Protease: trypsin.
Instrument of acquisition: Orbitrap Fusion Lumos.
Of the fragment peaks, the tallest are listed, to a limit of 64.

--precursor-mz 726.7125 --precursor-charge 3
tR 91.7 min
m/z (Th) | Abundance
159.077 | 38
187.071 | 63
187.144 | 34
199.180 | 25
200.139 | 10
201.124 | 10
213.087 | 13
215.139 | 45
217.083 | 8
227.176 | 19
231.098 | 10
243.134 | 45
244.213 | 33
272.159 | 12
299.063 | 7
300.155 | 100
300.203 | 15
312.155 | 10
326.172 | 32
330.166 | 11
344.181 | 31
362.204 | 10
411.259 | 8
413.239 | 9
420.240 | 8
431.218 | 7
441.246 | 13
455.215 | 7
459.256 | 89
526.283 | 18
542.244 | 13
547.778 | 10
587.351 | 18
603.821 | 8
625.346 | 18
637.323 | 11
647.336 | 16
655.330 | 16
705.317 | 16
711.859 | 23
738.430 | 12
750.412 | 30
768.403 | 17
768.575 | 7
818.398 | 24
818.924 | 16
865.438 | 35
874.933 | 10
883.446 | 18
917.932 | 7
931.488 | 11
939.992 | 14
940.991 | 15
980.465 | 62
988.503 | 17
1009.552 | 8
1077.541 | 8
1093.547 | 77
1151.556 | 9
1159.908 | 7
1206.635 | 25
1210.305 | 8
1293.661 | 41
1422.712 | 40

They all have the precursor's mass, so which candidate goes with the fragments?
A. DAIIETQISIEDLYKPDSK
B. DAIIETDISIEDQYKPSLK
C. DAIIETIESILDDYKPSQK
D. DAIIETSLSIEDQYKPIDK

C fits best. Series b and y, matched ions: 8 for A, 7 for B, 20 for C and 7 for D.

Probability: 99%
Assigned peaks: {"y3": 362.204, "y4": 459.256, "y5": 587.351, "y6": 750.412, "y7": 865.438, "y8": 980.465, "y9": 1093.547, "y10": 1206.635, "y10++": 603.821, "y11": 1293.661, "y11++": 647.336, "y12": 1422.712, "y12++": 711.859, "y13++": 768.403, "y14++": 818.924, "y15++": 883.446, "y16++": 939.992, "b2": 187.071, "b3": 300.155, "b4": 413.239, "y4-H2O": 441.246, "y15-NH3++": 874.933, "a2": 159.077, "a3": 272.159, "internal-TI-CO": 187.144, "internal-II-CO": 199.180, "internal-SI": 201.124, "internal-ET-H2O": 213.087, "internal-TI": 215.139, "internal-ES": 217.083, "internal-II": 227.176, "internal-ET": 231.098, "internal-IE": 243.134, "internal-IES-H2O": 312.155, "internal-IET-H2O": 326.172, "internal-IES": 330.166, "internal-IET": 344.181}